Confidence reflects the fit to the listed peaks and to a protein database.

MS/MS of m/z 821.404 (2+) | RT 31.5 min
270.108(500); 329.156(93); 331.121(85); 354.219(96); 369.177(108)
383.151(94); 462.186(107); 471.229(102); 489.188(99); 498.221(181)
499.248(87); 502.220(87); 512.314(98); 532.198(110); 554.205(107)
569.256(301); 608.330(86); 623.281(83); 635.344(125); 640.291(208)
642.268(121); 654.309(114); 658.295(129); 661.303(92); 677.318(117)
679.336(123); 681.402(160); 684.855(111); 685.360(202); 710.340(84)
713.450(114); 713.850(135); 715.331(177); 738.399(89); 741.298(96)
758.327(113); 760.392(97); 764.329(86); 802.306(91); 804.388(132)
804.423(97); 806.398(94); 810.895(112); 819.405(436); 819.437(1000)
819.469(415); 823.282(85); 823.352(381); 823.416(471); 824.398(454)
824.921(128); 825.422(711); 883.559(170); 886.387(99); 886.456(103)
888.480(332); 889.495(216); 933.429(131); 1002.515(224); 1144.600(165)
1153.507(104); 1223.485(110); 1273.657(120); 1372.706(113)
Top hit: (+26.02)-DQVEAANPGTNVSVSK 40%
Measured neutral mass: 1640.793 Da
Peak assignments:
| m/z | ion |
|---|---|
| 270.108 | b2 |
| 369.177 | b3 |
| 498.221 | b4 |
| 569.256 | b5 |
| 640.291 | b6 |
| 888.480 | y9 |
| 1002.515 | y10 |
| 1144.600 | y12 |
| 1273.657 | y13 |
| 1372.706 | y14 |

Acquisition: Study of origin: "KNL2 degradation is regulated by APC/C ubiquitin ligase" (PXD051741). Sample organism: Arabidopsis thaliana. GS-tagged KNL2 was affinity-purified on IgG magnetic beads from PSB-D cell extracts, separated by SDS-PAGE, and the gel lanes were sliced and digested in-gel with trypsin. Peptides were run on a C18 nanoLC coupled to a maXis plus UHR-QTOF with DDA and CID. Experimental condition: extract: IgG bead affinity purification, in-gel tryptic digest. For digestion, trypsin was used. The mass spectrometer used for acquisition was maXis.